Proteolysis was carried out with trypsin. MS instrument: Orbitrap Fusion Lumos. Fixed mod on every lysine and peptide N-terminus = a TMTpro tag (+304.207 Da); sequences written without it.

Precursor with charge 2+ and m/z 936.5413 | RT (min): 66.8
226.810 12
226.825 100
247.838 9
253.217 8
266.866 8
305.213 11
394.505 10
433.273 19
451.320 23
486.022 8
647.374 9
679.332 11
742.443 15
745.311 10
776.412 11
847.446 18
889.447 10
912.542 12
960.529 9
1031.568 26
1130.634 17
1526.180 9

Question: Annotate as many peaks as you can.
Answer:
| m/z | ion |
|---|---|
| 451.320 | y(1) |
| 742.443 | y(3) |
| 912.542 | y(5) |
| 433.273 | b(1) |
| 647.374 | b(3) |
| 776.412 | b(4) |
| 847.446 | b(5) |
| 960.529 | b(6) |
| 1031.568 | b(7) |
| 1130.634 | b(8) |
| 305.213 | whole tag |

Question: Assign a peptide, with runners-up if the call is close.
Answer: QVDEALAVYQK (confidence 0.99)

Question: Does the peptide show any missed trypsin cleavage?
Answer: Zero.

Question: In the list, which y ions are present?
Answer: y1, y3 and y5.

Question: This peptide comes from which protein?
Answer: Uncharacterized protein (Bd2792, Q6MJI5), residues 115 to 125.

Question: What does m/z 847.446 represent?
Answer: mz=847.446; ion=b(5); description=the first 5 residues (QVDEA), charge 1+